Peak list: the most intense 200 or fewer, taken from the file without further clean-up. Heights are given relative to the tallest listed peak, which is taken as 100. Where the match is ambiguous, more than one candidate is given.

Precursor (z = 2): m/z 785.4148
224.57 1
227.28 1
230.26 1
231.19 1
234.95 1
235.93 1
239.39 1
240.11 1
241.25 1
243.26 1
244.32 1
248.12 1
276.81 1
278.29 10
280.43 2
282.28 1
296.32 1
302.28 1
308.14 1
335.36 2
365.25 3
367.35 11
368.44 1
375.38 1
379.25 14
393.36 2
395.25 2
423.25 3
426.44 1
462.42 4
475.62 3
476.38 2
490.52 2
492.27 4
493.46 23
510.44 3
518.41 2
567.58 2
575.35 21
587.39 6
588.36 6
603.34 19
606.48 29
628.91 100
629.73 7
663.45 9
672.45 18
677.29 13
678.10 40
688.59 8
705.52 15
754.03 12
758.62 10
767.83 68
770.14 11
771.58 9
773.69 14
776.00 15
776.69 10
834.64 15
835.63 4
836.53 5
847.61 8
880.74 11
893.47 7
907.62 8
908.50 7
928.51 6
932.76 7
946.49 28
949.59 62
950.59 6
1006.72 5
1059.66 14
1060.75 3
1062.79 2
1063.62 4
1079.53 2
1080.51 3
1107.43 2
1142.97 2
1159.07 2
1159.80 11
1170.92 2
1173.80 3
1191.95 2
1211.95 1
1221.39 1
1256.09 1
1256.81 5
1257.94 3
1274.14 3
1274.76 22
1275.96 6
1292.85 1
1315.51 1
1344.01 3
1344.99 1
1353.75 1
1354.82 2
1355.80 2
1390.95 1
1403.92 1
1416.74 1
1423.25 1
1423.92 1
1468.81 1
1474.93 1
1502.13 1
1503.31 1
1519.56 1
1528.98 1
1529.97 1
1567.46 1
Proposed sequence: EPSPPIDEVINTPR(+6.02) (prob. 99%)
Calculated monoisotopic mass: 1568.8142 Da
Precursor error: +0.6 ppm
Intensity explained: 53%
Source protein: Importin subunit alpha-7 (KPNA6, O60684)
Location: 111-124
Protein's organism: Homo sapiens
Measured neutral mass: 1568.815 Da
Order taken from the database: E1-P2, P13-R14
Fragment ions:
y11^2: 628.91
y8: 949.59
y5: 606.48
b9-H2O: 946.49
y4: 493.46
b12-H2O: 1274.76
b6-H2O: 603.34
y12^2: 672.45
y6: 705.52
y7: 834.64
b10-H2O: 1059.66
y3: 379.25
y10: 1159.80
p-H2O^2: 776.69
y2: 278.29
y12-H2O^2: 663.45
b8-H2O: 847.61
y6-NH3: 688.59
y8+i: 950.59
y11: 1256.81
y7+i: 835.63
b11-H2O: 1173.80
y11+i: 1257.94
b10-H2O+i: 1060.75
y9: 1062.79

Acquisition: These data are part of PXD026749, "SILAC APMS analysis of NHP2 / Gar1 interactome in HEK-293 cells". The specimen is from Homo sapiens. Conditions of this sample: strain: HEK293 Flp-In T-REx; material: GFP-Trap immunoprecipitate from whole-cell extract; treatment: doxycycline induction of GFP-tagged bait; time: 3 h induction; extract: SDS-PAGE gel slices, in-gel trypsin digest; mixed silac conditions: parental control cells (light), GFP-NHP2 (medium), GFP-GAR1 (heavy). Proteolytic enzyme: trypsin. Source instrument: LTQ Orbitrap Elite. Fragment m/z values are accurate only to about 0.5.